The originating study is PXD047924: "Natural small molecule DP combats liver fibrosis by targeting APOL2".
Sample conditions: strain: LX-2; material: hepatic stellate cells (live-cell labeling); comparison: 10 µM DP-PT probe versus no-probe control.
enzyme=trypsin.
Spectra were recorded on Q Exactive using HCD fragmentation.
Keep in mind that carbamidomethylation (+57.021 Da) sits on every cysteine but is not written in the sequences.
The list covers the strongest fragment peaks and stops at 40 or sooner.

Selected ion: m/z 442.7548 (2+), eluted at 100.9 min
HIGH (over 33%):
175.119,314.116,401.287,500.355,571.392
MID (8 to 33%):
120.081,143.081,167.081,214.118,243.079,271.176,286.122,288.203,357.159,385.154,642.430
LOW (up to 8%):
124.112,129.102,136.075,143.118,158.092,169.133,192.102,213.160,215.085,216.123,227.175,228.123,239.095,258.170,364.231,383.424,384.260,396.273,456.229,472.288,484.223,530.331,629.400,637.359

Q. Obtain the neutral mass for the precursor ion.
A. The m/z less the proton mass (1.00728), all multiplied by 2, is 883.495 Da.

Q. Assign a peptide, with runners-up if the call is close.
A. [Gln->pyro-Glu]-QMAAVLLR (confidence 0.99)

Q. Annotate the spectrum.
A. 143.08 = AA internal, 158.09 = y1-NH3, 175.12 = y1, 213.16 = VL internal, 215.09 = a2, 227.18 = LL internal, 243.08 = b2, 271.18 = y2-NH3, 286.12 = a3, 288.20 = y2, 314.12 = b3, 357.16 = a4, 384.26 = y3-NH3, 385.15 = b4, 401.29 = y3, 456.23 = a5, 484.22 = b5, 500.36 = y4, 571.39 = y5, 642.43 = y6

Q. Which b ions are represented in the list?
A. b2, b3, b4 and b5.

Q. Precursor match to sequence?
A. From the calculated m/z, 442.7548, an error of +0.1 ppm follows.